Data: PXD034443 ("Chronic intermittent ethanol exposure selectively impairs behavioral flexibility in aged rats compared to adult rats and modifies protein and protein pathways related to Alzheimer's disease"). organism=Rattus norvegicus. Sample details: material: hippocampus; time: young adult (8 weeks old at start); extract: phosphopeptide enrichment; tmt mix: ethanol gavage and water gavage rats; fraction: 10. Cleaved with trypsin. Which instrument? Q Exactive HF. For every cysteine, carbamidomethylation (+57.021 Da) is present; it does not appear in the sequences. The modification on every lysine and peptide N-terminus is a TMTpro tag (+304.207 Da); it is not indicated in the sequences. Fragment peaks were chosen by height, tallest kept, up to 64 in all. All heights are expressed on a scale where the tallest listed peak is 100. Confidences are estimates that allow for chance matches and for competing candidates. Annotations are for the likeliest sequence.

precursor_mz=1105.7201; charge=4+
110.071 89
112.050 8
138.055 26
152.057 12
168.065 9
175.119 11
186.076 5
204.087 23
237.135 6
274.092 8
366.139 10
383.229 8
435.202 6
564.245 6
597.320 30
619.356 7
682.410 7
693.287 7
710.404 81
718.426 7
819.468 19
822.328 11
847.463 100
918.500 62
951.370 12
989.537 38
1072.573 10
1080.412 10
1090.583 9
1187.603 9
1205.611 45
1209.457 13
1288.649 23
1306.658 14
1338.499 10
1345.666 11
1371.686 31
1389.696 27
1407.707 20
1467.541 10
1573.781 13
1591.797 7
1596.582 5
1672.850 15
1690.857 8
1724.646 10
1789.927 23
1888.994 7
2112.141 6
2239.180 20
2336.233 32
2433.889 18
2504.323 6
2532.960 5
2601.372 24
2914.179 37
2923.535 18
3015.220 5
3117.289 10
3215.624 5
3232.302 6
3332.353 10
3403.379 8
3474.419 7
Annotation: y1 +R at 175.119, y3 +ME at 435.202, y4 +E at 564.245, y5 +E at 693.287, y6 +E at 822.328, y7 +E at 951.370, y8 +E at 1080.412, y9 +E at 1209.457, y10 +E at 1338.499, y11 +E at 1467.541, y12 +E at 1596.582, y13 +Q at 1724.646, b2 +YE at 597.320, b3 +L at 710.404, b4 +H at 847.463, b5 +A at 918.500, b6 +A at 989.537, b7 +T at 1090.583, b8 +D at 1205.611, b9 +T at 1306.658, b10 +T at 1407.707, b12 +PS at 1591.797, b13 +V at 1690.857, b14 +V at 1789.927, b15 +V at 1888.994, y19-H3PO4 at 2433.889, y20-H3PO4 at 2532.960, y26-H3PO4 at 3117.289, y27-H3PO4 at 3232.302, b7-H2O at 1072.573, b8-H2O at 1187.603, b9-H2O at 1288.649, b10-H2O at 1389.696, b12-H2O at 1573.781, b13-H2O at 1672.850, a3 at 682.410, a4 at 819.468, internal VH at 237.135, internal PSVV at 383.229, internal PSVVVH at 619.356, Imm-H at 110.071
Candidate: YELHAATDTTPSVVVHVCES[+79.9663]DQEEEEEEEEEMER - confident, 99%
Precursor error: -0.3 ppm; From protein: Calcipressin-1 (Rcan1, Q6IN33); Organism: Rattus norvegicus; Stretches of unproven order: Y1-E2, P11-S12, H16-D21, M32-E33